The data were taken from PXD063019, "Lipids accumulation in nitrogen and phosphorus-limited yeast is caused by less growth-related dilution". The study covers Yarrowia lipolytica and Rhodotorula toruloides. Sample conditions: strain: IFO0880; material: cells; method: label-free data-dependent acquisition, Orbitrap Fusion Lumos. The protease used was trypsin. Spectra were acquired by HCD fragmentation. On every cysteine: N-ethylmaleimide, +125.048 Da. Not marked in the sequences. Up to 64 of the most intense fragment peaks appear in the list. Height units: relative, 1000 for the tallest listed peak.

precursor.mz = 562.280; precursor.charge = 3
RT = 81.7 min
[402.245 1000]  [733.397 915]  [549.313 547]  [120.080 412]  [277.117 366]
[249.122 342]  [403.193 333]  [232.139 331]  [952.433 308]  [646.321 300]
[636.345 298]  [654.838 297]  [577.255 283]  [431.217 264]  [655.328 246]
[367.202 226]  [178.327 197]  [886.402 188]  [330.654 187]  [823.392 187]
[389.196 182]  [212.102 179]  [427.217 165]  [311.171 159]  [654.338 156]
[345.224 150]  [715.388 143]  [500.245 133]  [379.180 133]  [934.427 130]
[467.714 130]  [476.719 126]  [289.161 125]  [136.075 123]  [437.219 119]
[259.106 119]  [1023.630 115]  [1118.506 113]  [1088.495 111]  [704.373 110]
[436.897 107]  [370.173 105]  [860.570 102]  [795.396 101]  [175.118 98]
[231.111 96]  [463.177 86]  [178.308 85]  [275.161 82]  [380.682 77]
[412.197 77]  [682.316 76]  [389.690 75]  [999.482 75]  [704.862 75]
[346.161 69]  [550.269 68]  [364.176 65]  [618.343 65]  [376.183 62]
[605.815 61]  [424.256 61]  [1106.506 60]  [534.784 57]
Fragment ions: 175.12 = y1 | 232.14 = y2 | 345.22 = y3 | 402.25 = y4 | 549.31 = y5 | 275.16 = y5^2+ | 636.35 = y6 | 733.40 = y7 | 367.20 = y7^2+ | 886.40 = y8 | 999.48 = y9 | 500.25 = y9^2+ | 655.33 = y12^2+ | 437.22 = y12^3+ | 704.86 = y13^2+ | 277.12 = b2 | 376.18 = b3 | 952.43 = b8 | 715.39 = y7-H2O | 646.32 = y12-H2O^2+ | 259.11 = b2-H2O | 934.43 = b8-H2O | 1118.51 = b10-H2O | 249.12 = a2 | 212.10 = int. PN | 311.17 = int. VPN | 424.26 = int. PNVI | 577.26 = int. PNVIE[+23.9581] | 120.08 = immonium F
Suggested sequence: EFVPNVIEPSFGIGR + an aluminium ion in place of three protons (+23.958 Da) (site open), highly likely